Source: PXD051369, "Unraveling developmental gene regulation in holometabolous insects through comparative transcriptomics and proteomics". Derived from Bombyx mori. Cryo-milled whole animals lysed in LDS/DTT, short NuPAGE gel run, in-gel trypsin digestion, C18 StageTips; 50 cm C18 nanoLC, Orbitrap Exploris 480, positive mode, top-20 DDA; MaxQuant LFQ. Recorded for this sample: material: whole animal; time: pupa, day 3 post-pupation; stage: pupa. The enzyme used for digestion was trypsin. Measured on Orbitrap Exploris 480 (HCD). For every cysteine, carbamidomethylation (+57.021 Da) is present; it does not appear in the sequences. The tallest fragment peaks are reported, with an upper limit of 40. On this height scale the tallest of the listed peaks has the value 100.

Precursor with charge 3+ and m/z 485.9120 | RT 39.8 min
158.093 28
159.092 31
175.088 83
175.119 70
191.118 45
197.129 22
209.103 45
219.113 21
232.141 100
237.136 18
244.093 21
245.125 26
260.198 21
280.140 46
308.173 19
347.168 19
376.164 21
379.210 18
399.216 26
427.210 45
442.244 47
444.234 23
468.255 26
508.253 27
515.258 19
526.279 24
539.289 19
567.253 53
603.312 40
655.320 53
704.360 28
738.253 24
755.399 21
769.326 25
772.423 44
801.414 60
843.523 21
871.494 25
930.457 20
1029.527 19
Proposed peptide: FAAHVEPTNENVK [99%]
Chemical formula: C64H98N18O21
Monoisotopic mass: 1454.7154 Da
Mass error: -0.8 ppm
Measured neutral mass: 1454.714 Da
Fragment ions: y7 at 801.414, b6 at 655.320, int(AAH) at 280.140, a2 at 191.118, b4 at 427.210, y5 at 603.312, y6 at 704.360, a4 at 399.216, b5 at 526.279, b2 at 219.113, y8 at 930.457, int(AHV) at 308.173, y9 at 1029.527, int(AAHV) at 379.210